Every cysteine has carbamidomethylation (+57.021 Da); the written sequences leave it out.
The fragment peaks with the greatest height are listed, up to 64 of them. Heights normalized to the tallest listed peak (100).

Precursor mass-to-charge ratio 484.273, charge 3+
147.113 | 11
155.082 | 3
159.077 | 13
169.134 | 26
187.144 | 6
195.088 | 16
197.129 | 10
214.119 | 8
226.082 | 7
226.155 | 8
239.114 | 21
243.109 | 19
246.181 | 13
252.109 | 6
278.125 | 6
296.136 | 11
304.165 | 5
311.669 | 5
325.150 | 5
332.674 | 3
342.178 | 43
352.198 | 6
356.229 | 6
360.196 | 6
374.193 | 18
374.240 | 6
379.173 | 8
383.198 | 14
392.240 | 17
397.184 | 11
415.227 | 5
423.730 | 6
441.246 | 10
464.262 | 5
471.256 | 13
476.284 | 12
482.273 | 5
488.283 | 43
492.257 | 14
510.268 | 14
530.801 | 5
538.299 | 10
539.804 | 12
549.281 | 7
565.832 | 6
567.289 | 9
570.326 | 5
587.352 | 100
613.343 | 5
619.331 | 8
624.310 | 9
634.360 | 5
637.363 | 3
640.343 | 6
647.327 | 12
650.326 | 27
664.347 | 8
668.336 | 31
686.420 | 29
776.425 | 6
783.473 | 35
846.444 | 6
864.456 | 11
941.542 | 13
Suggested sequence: GTITHGTPVVNQVK
Chance of being right: 0.99
Alternatives: nothing close
Molecular formula: C63H107N19O20; Matched intensity: 83%; Bonds covered: 11 of 13; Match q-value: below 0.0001; Species: Mus musculus; Precursor neutral mass: 1449.797 Da; Order not fixed by the main ion series: G1-T2, I3-T4
Ion assignments: y(1) at 147.113; y(2) at 246.181; y(3) at 374.240; y(4) at 488.283; y(5) at 587.352; y(6) at 686.420; y(7) at 783.473; y(7)++ at 392.240; y(9) at 941.542; y(10)++ at 539.804; b(2) at 159.077; b(5) at 510.268; b(6) at 567.289; b(7) at 668.336; b(8)++ at 383.198; b(9) at 864.456; y(3)-H2O at 356.229; y(4)-NH3 at 471.256; y(5)-NH3 at 570.326; y(10)-H2O++ at 530.801; b(5)-H2O at 492.257; b(6)-H2O at 549.281; b(7)-H2O at 650.326; b(8)-H2O++ at 374.193; b(9)-H2O at 846.444; b(9)-H2O++ at 423.730; a(5) at 482.273; a(7) at 640.343; int PV-CO at 169.134; int HG at 195.088; int PV at 197.129; int VN at 214.119; int TH at 239.114; int NQ at 243.109; int THG-H2O at 278.125; int THG at 296.136; int VNQ at 342.178; int ITH at 352.198; int THGT at 397.184; int VVNQ at 441.246; int PVVNQ at 538.299; int PVVNQV at 637.363

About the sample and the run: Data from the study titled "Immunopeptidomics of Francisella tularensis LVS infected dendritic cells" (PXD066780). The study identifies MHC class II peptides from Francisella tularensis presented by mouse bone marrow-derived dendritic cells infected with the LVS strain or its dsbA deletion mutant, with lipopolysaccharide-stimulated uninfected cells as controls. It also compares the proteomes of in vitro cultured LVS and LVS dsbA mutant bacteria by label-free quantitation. No protease step here; the peptides were measured undigested. Data were collected on Q Exactive.